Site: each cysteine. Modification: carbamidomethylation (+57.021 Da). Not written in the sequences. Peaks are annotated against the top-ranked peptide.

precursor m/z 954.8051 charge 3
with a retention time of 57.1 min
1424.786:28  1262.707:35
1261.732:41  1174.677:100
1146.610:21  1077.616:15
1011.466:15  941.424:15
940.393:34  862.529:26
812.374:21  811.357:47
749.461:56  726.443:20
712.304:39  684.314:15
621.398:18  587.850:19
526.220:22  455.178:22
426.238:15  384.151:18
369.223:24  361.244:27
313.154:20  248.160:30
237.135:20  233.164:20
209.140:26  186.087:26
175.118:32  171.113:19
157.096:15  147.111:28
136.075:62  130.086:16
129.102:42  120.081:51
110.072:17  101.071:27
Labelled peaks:
147.11: y1+ +K
248.16: y2+ +T
361.24: y3+ +L
621.40: y5+ +FI
749.46: y7+ +GA
862.53: y8+ +I
1077.62: y10+ +SQ
1174.68: y11+ +P
587.85: y11++
1261.73: y12+ +S
1424.79: y13+ +Y
526.22: b6+
712.30: b7+ +W
1011.47: b10+ +VEA
129.10: y1-H2O+
130.09: y1-NH3+
171.11: internal-IG
186.09: internal-AN
384.15: internal-PNGD
101.07: immonium Q
120.08: immonium F
136.08: immonium Y
Matches: {"APNGDAWVEANGQQYSPSQIGAFILTK": 0.99}
Modified residues: none | Calculated mass: 2861.3984 Da | Precursor mass error: -1.7 ppm | Matched intensity: 63% | Order not shown by the fragments: A1-A6, V8-A10, N11-Q14, S18-Q19, G21-A22, F23-I24

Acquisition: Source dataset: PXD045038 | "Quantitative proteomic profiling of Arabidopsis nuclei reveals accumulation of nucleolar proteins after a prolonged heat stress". Origin (species): Arabidopsis thaliana. Sample conditions: strain: Col-0; material: seedling nuclei; time: 15-day-old seedlings; medium: MS medium with 1% sucrose; extract: nuclear protein extract. The proteins had been digested by trypsin. These spectra were measured on Q Exactive Plus.